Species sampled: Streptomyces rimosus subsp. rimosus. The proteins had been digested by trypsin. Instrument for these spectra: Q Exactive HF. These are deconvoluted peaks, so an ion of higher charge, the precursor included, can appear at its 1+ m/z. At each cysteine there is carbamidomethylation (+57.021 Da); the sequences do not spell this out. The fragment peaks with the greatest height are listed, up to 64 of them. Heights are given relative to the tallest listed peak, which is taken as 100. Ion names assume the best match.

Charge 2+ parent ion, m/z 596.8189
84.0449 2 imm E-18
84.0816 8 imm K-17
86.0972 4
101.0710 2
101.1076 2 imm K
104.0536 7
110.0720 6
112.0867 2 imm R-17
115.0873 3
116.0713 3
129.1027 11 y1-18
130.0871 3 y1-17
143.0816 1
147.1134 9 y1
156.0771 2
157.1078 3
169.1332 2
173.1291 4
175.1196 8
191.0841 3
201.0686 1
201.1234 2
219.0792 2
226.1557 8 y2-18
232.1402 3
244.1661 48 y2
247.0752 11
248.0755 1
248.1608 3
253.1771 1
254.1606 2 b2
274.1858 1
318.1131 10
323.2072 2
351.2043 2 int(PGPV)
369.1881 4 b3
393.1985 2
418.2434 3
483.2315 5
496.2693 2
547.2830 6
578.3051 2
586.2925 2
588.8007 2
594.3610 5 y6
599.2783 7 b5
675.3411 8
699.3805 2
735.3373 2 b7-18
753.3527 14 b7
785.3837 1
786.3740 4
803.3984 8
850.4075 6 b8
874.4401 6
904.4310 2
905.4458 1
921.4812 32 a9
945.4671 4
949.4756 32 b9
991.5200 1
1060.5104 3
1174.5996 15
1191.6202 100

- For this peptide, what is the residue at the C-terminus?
  K, lysine.

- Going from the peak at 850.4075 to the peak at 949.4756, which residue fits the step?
  The gap amounts to 99.0681; the matching residue is valine (V) at residue mass 99.0684.

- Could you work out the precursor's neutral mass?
  1191.623 Da = 2 × (m/z − 1.00728).

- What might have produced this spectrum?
  - RPDTEPGPVPK, 0.99

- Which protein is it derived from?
  Bifunctional uridylyltransferase/uridylyl-removing enzyme (glnD, A0ABY3YYZ4), residues 204 to 214.